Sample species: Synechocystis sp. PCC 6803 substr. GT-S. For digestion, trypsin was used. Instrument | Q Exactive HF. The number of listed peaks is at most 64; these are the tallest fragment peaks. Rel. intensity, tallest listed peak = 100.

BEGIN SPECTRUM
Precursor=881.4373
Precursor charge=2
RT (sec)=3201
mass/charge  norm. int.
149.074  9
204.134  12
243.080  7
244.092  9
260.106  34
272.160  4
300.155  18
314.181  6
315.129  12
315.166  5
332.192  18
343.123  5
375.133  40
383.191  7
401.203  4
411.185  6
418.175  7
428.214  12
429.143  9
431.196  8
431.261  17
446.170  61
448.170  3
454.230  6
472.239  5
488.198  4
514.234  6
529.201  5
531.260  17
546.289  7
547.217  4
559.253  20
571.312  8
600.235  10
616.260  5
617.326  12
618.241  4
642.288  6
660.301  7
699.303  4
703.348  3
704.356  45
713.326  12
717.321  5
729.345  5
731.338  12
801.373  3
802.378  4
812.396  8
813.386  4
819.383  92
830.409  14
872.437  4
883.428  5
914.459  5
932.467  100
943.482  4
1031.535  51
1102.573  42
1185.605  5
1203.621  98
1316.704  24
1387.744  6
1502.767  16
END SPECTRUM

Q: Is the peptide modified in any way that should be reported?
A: Yes, it carries deamidation on N10.

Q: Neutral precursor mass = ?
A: The value is 1760.860 Da, the product of (m/z − 1.00728) and 2.

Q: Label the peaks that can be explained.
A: [(204.134, "y2"), (332.192, "y3"), (431.261, "y4"), (546.289, "y5"), (617.326, "y6"), (704.356, "y7"), (819.383, "y8"), (932.467, "y9"), (1031.535, "y10"), (1102.573, "y11"), (1203.621, "y12"), (1316.704, "y13"), (1387.744, "y14"), (1502.767, "y15"), (260.106, "b2"), (375.133, "b3"), (446.170, "b4"), (559.253, "b5"), (660.301, "b6"), (731.338, "b7"), (830.409, "b8"), (943.482, "b9"), (314.181, "y3-H2O"), (315.166, "y3-NH3"), (801.373, "y8-H2O"), (914.459, "y9-H2O"), (1185.605, "y12-H2O"), (243.080, "b2-NH3"), (429.143, "b4-NH3"), (642.288, "b6-H2O"), (713.326, "b7-H2O"), (812.396, "b8-H2O"), (813.386, "b8-NH3"), (418.175, "a4"), (531.260, "a5"), (703.348, "a7"), (872.437, "parent-H2O(2+)"), (244.092, "int(QD)"), (272.160, "int(TAV)"), (300.155, "int(DAI)"), (315.129, "int(QDA)"), (401.203, "int(DAIT)"), (428.214, "int(QDAI)")]

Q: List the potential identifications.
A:
1. MQDAITAVIN[Deamidated]SADVQGK - confident

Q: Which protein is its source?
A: Allophycocyanin beta chain (apcB, Q01952), residues 1 to 17.

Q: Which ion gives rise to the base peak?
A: The peak at m/z 932.467 is y9: the last 9 residues (INSADVQGK), charge 1+.